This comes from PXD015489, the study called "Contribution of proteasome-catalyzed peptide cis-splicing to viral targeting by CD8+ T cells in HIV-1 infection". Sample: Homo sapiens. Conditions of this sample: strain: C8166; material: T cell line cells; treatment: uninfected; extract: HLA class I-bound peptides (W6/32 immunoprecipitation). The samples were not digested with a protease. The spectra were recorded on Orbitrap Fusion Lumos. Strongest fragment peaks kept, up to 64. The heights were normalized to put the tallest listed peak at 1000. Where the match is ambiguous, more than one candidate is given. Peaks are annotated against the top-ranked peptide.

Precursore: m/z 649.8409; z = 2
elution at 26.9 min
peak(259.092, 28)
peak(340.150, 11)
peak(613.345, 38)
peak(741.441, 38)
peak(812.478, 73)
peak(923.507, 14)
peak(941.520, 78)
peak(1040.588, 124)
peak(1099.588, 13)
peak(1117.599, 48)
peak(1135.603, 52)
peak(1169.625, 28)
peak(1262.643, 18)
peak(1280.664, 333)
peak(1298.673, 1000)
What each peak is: 1298.673 -> precursor+, 1040.588 -> y8+, 941.520 -> y7+, 812.478 -> y6+, 1117.599 -> b9+, 741.441 -> y5+, 613.345 -> y4+, 259.092 -> b2+, 1169.625 -> y9+, 923.507 -> y7-H2O+, 1099.588 -> b9-H2O+, 340.150 -> b3-H2O+
Peptide call: EEVEAKFKRY
Probability correct: 99%
Chemical formula: C59H91N15O18; Theoretical neutral mass: 1297.6667 Da; Mass error: +0.5 ppm; Share of listed intensity explained: 79%; Source protein: MICOS complex subunit MIC19 (CHCHD3, Q9NX63); Location: 168-177; Protein's organism: Homo sapiens; Measured neutral mass: 1297.667 Da; Residues the ladder does not order: F7-R9